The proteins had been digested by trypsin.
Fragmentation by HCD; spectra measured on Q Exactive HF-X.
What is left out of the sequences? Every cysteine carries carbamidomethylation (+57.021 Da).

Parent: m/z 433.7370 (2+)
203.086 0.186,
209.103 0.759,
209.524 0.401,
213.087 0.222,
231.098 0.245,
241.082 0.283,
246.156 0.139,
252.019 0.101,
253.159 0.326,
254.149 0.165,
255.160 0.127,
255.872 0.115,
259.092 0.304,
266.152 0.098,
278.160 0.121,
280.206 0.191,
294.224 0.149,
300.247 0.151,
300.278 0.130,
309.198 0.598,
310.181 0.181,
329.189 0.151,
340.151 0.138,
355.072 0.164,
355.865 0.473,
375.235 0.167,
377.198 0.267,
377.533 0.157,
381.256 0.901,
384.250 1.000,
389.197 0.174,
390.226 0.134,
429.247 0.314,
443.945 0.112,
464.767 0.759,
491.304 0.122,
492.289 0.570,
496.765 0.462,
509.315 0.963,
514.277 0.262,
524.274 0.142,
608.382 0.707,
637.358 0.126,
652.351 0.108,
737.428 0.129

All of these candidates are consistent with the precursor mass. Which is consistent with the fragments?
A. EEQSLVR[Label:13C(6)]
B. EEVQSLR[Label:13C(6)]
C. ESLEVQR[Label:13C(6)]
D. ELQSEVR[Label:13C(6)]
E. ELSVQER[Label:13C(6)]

EEVQSLR[Label:13C(6)], option B. Match counts for b and y ions: 4 for A, 7 for B, 2 for C, 2 for D and 2 for E.

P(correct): 99%
Interpreted peaks: y(4) = 509.315, y(3) = 381.256, y(5) = 608.382, y(4)-NH3 = 492.289, b(2) = 259.092, b(2)-H2O = 241.082, a(2) = 231.098, y(2) = 294.224, y(4)-H2O(2+) = 246.156, b(3)-H2O = 340.151, y(6) = 737.428, y(4)(2+) = 255.160, y(4)-H2O = 491.304